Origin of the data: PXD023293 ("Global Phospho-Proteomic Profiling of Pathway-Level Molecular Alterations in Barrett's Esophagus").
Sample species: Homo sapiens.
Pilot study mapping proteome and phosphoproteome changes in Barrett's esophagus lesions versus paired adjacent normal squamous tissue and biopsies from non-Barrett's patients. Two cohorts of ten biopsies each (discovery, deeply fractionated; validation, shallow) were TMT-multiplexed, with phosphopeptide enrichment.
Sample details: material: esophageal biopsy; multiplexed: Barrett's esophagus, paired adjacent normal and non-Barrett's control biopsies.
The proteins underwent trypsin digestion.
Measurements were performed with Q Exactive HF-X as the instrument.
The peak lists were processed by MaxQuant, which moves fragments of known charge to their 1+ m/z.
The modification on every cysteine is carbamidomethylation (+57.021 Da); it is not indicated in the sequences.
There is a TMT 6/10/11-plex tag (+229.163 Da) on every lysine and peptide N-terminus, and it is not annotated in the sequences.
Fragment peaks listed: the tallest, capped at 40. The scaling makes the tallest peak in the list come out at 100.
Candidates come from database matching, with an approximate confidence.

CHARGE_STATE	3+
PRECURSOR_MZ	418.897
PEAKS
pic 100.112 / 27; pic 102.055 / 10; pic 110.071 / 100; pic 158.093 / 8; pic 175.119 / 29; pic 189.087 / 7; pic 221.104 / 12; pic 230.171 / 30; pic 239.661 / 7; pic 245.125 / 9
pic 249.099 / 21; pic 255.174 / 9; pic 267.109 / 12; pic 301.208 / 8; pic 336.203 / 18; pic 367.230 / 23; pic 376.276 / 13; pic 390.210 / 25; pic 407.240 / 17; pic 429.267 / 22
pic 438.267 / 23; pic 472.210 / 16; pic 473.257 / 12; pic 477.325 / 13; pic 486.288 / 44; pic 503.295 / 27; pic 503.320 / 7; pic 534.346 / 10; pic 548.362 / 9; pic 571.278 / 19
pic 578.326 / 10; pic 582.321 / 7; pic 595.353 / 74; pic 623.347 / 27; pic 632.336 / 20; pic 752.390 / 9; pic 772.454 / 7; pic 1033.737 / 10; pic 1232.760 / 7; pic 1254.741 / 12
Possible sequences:
1) AQGHELGASR [firm, 99%]
Calculated monoisotopic mass: 1253.6679 Da
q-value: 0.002
Labelled peaks: imm E at 102.055, imm H at 110.071, y1-NH3 at 158.093, y1 at 175.119, whole tag at 230.171, y2-NH3 at 245.125, int HE-H2O at 249.099, int HE at 267.109, b1 at 301.208, y4 at 390.210, b2 at 429.267, b3 at 486.288, y5 at 503.295, a4 at 595.353, b4 at 623.347, y6 at 632.336, b5 at 752.390